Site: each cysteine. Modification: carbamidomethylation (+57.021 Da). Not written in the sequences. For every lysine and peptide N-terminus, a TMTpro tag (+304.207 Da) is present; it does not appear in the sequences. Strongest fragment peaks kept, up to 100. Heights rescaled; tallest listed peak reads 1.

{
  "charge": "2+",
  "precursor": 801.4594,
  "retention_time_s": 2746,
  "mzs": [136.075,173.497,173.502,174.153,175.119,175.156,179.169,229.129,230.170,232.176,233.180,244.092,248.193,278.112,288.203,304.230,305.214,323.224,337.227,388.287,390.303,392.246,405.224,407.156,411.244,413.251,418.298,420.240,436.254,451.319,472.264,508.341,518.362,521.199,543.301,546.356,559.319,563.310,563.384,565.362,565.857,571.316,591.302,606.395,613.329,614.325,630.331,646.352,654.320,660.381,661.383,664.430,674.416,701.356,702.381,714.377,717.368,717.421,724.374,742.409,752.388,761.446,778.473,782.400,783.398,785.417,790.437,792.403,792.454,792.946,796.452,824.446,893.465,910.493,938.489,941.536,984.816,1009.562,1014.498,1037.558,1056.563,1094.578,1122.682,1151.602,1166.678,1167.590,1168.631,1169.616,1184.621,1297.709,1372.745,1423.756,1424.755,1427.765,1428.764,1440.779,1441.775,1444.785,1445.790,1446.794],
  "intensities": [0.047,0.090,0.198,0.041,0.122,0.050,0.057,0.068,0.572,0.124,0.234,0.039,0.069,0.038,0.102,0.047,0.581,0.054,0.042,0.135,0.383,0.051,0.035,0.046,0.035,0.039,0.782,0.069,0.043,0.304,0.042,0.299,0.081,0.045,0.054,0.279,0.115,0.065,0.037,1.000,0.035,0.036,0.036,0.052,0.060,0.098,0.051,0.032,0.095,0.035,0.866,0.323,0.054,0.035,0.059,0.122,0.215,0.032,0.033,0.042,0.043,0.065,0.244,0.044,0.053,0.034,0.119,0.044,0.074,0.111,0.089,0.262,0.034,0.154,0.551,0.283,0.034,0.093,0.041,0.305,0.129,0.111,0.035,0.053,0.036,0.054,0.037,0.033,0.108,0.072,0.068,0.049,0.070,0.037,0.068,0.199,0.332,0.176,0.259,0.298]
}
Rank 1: LQDYNVGGK [confident]
Molecular formula: C59[13C]14H118N14[15N]4O21
Theoretical neutral mass: 1600.9070 Da
Precursor mass error: -1.7 ppm
Cleavages seen: 8 of 8
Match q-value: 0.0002
Fragment ions:
451.319  y1 +K
508.341  y2 +G
565.362  y3 +G
664.430  y4 +V
778.473  y5 +N
941.536  y6 +Y
1056.563  y7 +D
1184.621  y8 +Q
418.298  b1 +L
546.356  b2 +Q
661.383  b3 +D
824.446  b4 +Y
938.489  b5 +N
1037.558  b6 +V
1094.578  b7 +G
1151.602  b8 +G
761.446  y5-NH3
1167.590  y8-NH3
390.303  a1
518.362  a2
796.452  a4
910.493  a5
1009.562  a6
792.454  prec-H2O 2+
792.946  prec-NH3 2+
244.092  int(QD)
278.112  int(YN)
407.156  int(QDY)
521.199  int(QDYN)
136.075  imm(Y)
305.214  intact tag

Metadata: The sample originates from Rattus norvegicus. Experimental condition: material: whole brain. Enzymatic digestion was performed using trypsin. Mass spectrometer: Orbitrap Fusion. Fragmentation method: HCD.